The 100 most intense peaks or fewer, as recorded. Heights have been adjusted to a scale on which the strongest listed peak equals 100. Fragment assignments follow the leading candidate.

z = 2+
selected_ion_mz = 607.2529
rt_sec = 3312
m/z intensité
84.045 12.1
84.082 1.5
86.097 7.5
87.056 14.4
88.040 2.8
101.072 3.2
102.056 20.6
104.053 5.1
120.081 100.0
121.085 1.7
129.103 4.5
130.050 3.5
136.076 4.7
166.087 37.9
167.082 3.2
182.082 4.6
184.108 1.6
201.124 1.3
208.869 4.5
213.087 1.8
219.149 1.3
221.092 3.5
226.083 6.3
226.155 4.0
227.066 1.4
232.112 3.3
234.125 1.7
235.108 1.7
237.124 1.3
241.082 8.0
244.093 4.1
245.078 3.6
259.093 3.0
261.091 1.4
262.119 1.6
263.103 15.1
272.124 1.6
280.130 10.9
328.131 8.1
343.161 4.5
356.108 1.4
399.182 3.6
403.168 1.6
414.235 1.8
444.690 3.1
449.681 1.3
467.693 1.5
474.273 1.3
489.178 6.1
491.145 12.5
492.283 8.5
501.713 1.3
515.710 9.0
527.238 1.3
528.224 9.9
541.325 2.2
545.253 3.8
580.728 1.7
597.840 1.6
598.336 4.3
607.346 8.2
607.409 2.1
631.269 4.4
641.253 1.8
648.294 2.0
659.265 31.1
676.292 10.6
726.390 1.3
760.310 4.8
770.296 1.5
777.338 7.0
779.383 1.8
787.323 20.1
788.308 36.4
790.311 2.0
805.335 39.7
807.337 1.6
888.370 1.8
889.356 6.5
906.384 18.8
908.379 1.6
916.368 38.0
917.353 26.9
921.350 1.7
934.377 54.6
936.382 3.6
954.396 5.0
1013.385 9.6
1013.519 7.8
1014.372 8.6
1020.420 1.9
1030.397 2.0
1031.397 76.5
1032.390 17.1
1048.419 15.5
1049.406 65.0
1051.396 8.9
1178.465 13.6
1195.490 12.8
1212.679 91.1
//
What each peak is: y1 (166.087); y2 (280.130); y7 (954.396); b4 (545.253); b5 (676.292); b6 (805.335); b6²⁺ (403.168); b7 (934.377); b7²⁺ (467.693); b8 (1048.419); y2-H2O (262.119); y2-NH3 (263.103); y7-H2O (936.382); b3-NH3 (399.182); b4-H2O (527.238); b4-NH3 (528.224); b5-NH3 (659.265); b6-H2O (787.323); b6-NH3 (788.308); b7-H2O (916.368); b7-NH3 (917.353); b8-NH3 (1031.397); b8-H2O²⁺ (515.710); a1 (101.072); a2 (232.112); a5 (648.294); a6 (777.338); a7 (906.384); a8 (1020.420); EN-H2O internal (226.083); EE-H2O internal (241.082); EN internal (244.093); EE internal (259.093); EM internal (261.091); immonium E-H2O (84.045); immonium N (87.056); immonium E (102.056); immonium M (104.053); immonium F (120.081); immonium F 13C (121.085)
Best match: QMREMEENF - high
Modifications: none
Elemental formula: C49H76N14O18S2
Theoretical neutral mass: 1212.4903 Da
Error: +0.7 ppm
Bonds covered: 6 of 8
Protein: Vimentin (VIM, P08670)
Observed mass: 1212.491 Da

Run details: The sample originates from Homo sapiens. Measurement was carried out with no protease digestion. MS/MS acquired on Q Exactive HF.